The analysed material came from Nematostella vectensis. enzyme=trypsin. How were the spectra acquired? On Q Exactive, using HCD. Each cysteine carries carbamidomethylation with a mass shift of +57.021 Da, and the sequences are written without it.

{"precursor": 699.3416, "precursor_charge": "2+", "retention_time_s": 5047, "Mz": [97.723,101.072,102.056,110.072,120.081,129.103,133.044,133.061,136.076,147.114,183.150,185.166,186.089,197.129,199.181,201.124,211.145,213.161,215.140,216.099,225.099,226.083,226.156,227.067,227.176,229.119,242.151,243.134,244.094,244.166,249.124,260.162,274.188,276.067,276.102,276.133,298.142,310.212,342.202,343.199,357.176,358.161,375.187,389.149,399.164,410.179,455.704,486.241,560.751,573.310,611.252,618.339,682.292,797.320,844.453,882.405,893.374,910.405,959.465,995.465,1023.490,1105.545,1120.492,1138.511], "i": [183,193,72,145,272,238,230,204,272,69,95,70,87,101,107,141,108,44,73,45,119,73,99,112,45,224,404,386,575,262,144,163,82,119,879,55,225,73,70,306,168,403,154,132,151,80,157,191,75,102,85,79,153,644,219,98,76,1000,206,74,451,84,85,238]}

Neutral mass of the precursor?
From (m/z − 1.00728) × 2 we get 1396.669 Da.

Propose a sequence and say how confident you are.
SHGQSNADLIDQL [99%]

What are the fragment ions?
260.162 y2 | 375.187 y3 | 225.099 b2 | 410.179 b4 | 611.252 b6 | 682.292 b7 | 797.320 b8 | 399.164 b8^2 | 910.405 b9 | 455.704 b9^2 | 1023.490 b10 | 1138.511 b11 | 242.151 y2-H2O | 243.134 y2-NH3 | 357.176 y3-H2O | 358.161 y3-NH3 | 893.374 b9-NH3 | 1120.492 b11-H2O | 560.751 b11-H2O^2 | 882.405 a9 | 342.202 DLI internal | 101.072 imm Q | 110.072 imm H

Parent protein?
Protein-L-isoaspartate(D-aspartate) O-methyltransferase (NEMVEDRAFT_v1g203274, A7RWP0), residues 5 to 17.

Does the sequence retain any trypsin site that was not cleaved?
It has none.